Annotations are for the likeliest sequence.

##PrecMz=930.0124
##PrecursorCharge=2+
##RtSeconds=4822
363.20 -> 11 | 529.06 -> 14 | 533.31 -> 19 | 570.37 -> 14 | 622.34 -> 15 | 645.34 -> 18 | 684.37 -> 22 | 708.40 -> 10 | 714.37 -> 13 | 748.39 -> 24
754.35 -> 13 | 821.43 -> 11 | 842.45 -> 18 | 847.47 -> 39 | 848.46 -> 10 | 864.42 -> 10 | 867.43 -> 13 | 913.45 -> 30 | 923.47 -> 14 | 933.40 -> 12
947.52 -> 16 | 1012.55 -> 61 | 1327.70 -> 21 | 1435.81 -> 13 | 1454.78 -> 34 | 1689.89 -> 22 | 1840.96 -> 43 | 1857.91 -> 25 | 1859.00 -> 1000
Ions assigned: 684.37 -> y_5, 842.45 -> y_7, 1012.55 -> y_9, 1454.78 -> y_13, 533.31 -> b_5, 748.39 -> b_7, 847.47 -> b_8, 645.34 -> b_13(2+), 1859.00 -> p
Sequences that fit:
  AVSFKSQVVAGTNYFIK (90%)
PTMs: none; Chemical formula: C87H135N21O24; Calculated mass: 1857.9989 Da; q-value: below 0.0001; Taxon: Homo sapiens

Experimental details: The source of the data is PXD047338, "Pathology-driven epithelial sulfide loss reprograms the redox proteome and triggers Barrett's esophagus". The sample originates from Homo sapiens. The sample: material: esophageal biopsy. Proteins were subjected to digestion with trypsin. Note that the instrument was timsTOF Pro 2.